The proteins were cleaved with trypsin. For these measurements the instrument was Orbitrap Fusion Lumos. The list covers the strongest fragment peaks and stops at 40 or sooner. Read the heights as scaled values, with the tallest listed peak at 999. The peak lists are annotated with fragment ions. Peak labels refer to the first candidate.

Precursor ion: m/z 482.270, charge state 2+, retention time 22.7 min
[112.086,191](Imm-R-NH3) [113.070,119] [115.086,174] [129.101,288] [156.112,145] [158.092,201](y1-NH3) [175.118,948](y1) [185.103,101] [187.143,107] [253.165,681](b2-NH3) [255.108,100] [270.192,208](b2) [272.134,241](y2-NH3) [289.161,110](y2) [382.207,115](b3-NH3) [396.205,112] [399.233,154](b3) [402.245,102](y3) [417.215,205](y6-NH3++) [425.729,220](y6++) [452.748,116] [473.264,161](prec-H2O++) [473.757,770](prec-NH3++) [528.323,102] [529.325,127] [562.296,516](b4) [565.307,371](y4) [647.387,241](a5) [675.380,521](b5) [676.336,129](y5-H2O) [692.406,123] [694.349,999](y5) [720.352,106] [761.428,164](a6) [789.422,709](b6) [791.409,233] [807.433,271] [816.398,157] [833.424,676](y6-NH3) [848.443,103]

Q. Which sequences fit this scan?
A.
- IREYLNR (confidence 99%)

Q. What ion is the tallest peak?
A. m/z 694.349 is due to y5, that is, the last 5 residues (EYLNR), charge 1+.